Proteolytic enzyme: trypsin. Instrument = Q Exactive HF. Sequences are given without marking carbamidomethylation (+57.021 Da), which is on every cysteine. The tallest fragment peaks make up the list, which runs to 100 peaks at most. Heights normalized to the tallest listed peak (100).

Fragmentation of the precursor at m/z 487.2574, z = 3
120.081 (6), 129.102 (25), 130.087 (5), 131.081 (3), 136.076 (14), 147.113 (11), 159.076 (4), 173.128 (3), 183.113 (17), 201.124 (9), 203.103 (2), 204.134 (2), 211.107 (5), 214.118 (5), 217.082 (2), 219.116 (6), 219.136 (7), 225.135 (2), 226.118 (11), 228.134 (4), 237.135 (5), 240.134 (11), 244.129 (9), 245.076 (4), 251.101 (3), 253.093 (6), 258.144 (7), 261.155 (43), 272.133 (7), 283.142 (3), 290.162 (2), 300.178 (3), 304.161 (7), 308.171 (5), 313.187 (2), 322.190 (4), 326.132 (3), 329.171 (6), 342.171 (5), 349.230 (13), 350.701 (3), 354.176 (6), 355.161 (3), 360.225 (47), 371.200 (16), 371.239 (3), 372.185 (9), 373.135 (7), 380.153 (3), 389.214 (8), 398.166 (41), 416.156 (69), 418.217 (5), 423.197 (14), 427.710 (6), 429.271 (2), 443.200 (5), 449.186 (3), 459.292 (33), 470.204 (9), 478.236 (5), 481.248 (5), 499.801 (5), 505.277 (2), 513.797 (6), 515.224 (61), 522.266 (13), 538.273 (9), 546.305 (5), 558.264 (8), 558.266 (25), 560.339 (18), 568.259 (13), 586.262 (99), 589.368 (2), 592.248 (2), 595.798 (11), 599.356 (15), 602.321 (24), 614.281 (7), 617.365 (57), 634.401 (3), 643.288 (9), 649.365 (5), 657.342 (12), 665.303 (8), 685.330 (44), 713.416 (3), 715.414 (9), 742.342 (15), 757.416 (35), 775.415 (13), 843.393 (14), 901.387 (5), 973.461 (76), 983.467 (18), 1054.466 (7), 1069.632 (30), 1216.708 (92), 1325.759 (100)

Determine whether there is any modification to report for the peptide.
None to report.

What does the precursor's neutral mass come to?
First m/z − 1.00728, then × 3: 1458.750 Da.

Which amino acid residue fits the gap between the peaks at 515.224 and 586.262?
A residue mass of 71.037, that of alanine (A), matches the observed gap of 71.038.

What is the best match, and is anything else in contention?
YDHVAVGTGTVVNK (firm, 99%)

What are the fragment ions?
129.102 y_1-18; 130.087 y_1-17; 131.081 y_2^2; 136.076 immonium Y; 147.113 y_1; 159.076 int(GT); 173.128 int(TV-28); 183.113 int(TV-18); 201.124 int(TV); 214.118 int(VN); 228.134 int(AVG); 237.135 int(HV); 240.134 int(VGT-18); 244.129 y_2-17; 251.101 a_2; 253.093 int(DH); 258.144 int(VGT); 261.155 y_2; 300.178 y_6-18^2; 308.171 int(HVA); 313.187 int(VVN); 350.701 y_7-18^2; 360.225 y_3; 416.156 b_3; 423.197 int(DHVA); 459.292 y_4; 481.248 precursor-18^3; 513.797 y_11-18^2; 515.224 b_4; 558.266 a_5; 560.339 y_5; 586.262 b_5; 599.356 y_6-18; 617.365 y_6; 685.330 b_6; 757.416 y_8-18; 843.393 b_8; 983.467 b_10-18

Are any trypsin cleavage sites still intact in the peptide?
The peptide contains none.

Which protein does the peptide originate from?
Geranylgeranyl diphosphate reductase, chloroplastic (CHLRE_01g050950v5, A8HNE8), residues 293 to 306.